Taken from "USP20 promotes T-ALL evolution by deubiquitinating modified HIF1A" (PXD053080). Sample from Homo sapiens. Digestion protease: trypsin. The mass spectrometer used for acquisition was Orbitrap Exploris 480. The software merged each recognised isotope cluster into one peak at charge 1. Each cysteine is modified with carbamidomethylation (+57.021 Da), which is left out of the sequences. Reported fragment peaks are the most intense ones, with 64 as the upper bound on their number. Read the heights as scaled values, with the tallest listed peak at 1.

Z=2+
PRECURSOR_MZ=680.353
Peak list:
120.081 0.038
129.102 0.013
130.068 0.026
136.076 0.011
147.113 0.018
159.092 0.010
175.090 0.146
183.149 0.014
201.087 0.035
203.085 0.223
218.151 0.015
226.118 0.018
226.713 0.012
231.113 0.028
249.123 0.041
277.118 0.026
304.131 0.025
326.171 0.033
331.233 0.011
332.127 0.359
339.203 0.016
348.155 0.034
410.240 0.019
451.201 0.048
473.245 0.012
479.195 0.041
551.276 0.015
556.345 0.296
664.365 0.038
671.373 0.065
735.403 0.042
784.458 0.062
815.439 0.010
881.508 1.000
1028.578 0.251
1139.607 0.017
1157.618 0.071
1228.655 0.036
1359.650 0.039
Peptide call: MAEFPLDPQLAK
Probability correct: 99%
PTMs: none
Molecular formula: C62H98N14O18S
Calculated monoisotopic mass: 1358.6904 Da
Bond coverage: 10 of 11
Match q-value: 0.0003
Protein's organism: Homo sapiens
Measured neutral mass: 1358.691 Da
Annotated peaks:
120.08: imm F
129.10: y1-H2O
147.11: y1
175.09: a2
201.09: int(AE)
203.09: b2
218.15: y2
226.12: int(PQ)
249.12: int(EF-CO)
277.12: int(EF)
304.13: a3
326.17: int(PLD)
331.23: y3
332.13: b3
339.20: int(PQL)
348.16: int(AEF)
410.24: int(PQLA)
451.20: a4
479.20: b4
556.35: y5
664.37: int(PLDPQL)
671.37: y6
784.46: y7
881.51: y8
1028.58: y9
1139.61: y10-H2O
1157.62: y10
1228.66: y11